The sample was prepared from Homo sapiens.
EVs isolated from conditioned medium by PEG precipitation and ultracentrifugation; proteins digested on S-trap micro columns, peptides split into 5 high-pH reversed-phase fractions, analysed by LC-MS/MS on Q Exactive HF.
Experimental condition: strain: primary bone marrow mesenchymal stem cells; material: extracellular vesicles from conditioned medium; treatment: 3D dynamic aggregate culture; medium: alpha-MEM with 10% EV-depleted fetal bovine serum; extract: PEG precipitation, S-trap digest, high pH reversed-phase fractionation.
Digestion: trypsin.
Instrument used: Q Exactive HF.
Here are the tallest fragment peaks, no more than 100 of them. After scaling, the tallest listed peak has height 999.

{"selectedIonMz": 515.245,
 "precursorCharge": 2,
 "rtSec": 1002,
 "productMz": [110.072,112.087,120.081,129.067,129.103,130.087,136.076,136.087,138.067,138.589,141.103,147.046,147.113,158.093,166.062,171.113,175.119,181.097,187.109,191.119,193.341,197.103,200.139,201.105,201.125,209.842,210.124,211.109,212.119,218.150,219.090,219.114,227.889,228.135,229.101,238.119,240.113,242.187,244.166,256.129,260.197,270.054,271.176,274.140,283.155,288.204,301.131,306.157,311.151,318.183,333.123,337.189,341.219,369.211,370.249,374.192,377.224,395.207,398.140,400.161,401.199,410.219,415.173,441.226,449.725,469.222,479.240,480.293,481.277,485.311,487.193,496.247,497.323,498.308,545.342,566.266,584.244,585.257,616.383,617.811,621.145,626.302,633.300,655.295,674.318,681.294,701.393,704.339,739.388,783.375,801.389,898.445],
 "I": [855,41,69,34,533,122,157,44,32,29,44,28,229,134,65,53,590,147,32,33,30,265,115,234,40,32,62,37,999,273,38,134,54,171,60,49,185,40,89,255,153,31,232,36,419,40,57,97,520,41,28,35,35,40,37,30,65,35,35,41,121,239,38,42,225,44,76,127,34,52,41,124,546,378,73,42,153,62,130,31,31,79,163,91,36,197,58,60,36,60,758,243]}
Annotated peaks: 147.113 [y1 +K]; 218.150 [y2 +A]; 633.300 [y5 +HYD]; 704.339 [y6 +A]; 801.389 [y7 +P]; 401.199 [y7^2]; 898.445 [y8 +P]; 449.725 [y8^2]; 229.101 [b2 +MP]; 129.103 [y1-H2O]; 130.087 [y1-NH3]; 200.139 [y2-H2O]; 201.125 [y2-NH3]; 240.113 [y4-NH3^2]; 783.375 [y7-H2O]; 201.105 [a2]; 306.157 [int(PAH)]; 469.222 [int(PAHY)]; 487.193 [int(AHYD)]; 584.244 [int(PAHYD)]; 110.072 [immonium H]; 136.076 [immonium Y]
Peptide: MPPAHYDAK
How sure: very high
Lower-ranked matches: -
Mods: none | Formula: C46H68N12O13S | Monoisotopic mass: 1028.4750 Da | Share of listed intensity explained: 37% | Bonds covered: 6 of 8 | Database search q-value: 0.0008 | Protein match: Annexin A6 (ANXA6, P08133) | Location: 434-442 | Order taken from the database: H5-D7